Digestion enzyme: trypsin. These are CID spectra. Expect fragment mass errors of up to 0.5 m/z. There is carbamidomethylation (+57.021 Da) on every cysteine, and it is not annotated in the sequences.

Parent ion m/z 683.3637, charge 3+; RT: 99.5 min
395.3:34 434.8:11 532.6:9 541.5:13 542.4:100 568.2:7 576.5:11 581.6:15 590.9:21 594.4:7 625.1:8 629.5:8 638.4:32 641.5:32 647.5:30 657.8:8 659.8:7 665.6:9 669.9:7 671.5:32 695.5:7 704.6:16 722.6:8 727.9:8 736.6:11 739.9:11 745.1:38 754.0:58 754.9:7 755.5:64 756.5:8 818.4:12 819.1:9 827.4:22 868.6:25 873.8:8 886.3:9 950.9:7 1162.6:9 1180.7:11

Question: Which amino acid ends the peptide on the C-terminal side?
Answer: The residue is arginine (R).

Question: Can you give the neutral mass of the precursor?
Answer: 2047.069 Da, where the mass equals 3 times (m/z − 1.00728).

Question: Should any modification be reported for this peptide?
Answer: Yes. On the peptide: a heavy SILAC label on K2 and a heavy SILAC label on R17.

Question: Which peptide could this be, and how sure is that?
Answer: EK[+8.0142]NDVQETEVINVFPIR[+10.0083]
Est. probability: 0.99

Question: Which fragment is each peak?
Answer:
395.3 y3
434.8 y7++
532.6 b9-H2O++
541.5 b9++
542.4 y4
590.9 b10++
594.4 b5
638.4 b11-H2O++
641.5 y5
647.5 b11++
695.5 b12-H2O++
704.6 b12++
722.6 b6
727.9 y12++
745.1 b13-H2O++
754.0 b13++
755.5 y6
756.5 y6 isotope
818.4 b14-H2O++
827.4 b14++
868.6 y7
1162.6 b10-H2O
1180.7 b10 or y10-NH3

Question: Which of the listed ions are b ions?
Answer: b5, b6, b9, b10, b11, b12, b13 and b14.

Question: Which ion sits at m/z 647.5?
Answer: The ion at m/z 647.5 is b11++, corresponding to the first 11 residues (EKNDVQETEVI), charge 2+.

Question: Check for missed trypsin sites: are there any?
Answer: No missed cleavages.

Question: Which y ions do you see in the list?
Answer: y3, y4, y5, y6, y7 and y12.